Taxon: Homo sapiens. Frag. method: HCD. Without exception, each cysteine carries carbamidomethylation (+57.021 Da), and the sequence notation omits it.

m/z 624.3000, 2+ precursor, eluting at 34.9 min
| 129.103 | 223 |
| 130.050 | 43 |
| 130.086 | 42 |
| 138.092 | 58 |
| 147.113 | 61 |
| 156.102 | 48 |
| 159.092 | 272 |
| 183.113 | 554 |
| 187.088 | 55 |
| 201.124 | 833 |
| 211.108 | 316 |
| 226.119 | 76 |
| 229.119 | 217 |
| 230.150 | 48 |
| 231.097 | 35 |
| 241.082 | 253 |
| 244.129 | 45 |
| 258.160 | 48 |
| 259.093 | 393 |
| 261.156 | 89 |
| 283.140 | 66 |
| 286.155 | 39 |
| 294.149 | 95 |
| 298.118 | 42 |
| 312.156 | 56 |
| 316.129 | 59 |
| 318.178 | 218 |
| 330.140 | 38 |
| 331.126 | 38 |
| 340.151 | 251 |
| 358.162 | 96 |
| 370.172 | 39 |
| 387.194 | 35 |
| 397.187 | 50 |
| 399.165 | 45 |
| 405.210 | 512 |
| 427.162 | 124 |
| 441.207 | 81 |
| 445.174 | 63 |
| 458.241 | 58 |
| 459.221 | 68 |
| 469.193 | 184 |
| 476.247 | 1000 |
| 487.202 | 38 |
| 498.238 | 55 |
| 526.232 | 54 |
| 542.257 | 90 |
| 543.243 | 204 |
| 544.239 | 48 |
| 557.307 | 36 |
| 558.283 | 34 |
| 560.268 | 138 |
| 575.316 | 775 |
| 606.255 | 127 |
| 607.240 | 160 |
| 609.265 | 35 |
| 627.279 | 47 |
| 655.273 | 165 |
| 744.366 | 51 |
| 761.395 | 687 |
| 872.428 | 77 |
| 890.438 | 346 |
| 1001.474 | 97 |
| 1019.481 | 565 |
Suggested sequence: EVEEWVASGNK [firm]
Modifications: none; Chemical formula: C54H82N14O20; Theoretical neutral mass: 1246.5830 Da; Mass error: +2.0 ppm; Bond coverage: 9 of 10; Species: Homo sapiens; Neutral mass: 1246.585 Da; Order taken from the database: E1-V2
Fragment ions:
y(1): 147.113
y(2): 261.156
y(3): 318.178
y(4): 405.210
y(5): 476.247
y(6): 575.316
y(7): 761.395
y(8): 890.438
y(9): 1019.481
b(2): 229.119
b(3): 358.162
b(4): 487.202
y(1)-H2O: 129.103
y(1)-NH3: 130.086
y(2)-NH3: 244.129
y(5)-H2O: 458.241
y(5)-NH3: 459.221
y(6)-H2O: 557.307
y(7)-NH3: 744.366
y(8)-H2O: 872.428
y(9)-H2O: 1001.474
b(2)-H2O: 211.108
b(3)-H2O: 340.151
b(4)-H2O: 469.193
b(5)-H2O: 655.273
a(2): 201.124
int. EE-CO: 231.097
int. EE-H2O: 241.082
int. WV-CO: 258.160
int. EE: 259.093
int. WV: 286.155
int. EW-H2O: 298.118
int. EW: 316.129
int. ASGN: 330.140
int. EEW-H2O: 427.162
int. EEW: 445.174
int. VEEW: 544.239
imm W: 159.092